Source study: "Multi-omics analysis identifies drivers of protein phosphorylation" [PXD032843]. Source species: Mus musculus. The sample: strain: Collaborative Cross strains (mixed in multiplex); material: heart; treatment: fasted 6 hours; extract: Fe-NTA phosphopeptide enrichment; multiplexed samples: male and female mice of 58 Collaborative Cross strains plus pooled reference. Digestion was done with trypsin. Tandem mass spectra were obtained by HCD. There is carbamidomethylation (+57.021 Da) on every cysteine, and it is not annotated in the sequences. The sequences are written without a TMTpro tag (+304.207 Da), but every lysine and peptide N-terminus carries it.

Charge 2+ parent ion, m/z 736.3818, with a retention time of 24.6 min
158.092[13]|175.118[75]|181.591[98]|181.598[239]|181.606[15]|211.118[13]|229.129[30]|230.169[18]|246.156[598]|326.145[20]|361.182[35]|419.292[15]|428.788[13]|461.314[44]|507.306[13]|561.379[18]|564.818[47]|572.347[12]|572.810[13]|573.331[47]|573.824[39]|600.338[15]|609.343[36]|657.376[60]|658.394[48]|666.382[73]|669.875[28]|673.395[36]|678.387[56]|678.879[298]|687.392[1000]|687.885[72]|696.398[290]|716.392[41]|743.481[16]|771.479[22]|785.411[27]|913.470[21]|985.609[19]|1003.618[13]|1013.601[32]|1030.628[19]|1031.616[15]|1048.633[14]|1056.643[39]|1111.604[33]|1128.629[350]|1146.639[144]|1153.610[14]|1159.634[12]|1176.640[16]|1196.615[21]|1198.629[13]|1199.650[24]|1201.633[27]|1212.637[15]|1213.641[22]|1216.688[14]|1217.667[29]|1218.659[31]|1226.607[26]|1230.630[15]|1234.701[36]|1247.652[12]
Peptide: RQS(ph)LIEDAR - near certain, 99%
Molecular formula: C52[13C]7H104N17[15N]2O22P
Calculated monoisotopic mass: 1470.7516 Da
Precursor error: -1.8 ppm
Matched intensity: 54%
Cleavages seen: 5 of 8
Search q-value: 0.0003
Matched peaks: 175.118 y1, 246.156 y2, 361.182 y3, 716.392 y6, 461.314 b1, 1226.607 b7, 158.092 y1-NH3, 229.129 y2-NH3, 785.411 y7-H3PO4, 913.470 y8-H3PO4, 572.347 b2-NH3, 658.394 b3-H3PO4, 771.479 b4-H3PO4, 1013.601 b6-H3PO4, 507.306 b6-H3PO4++, 1128.629 b7-H3PO4, 564.818 b7-H3PO4++, 600.338 b8-H3PO4++, 561.379 a2, 687.392 parent-H3PO4++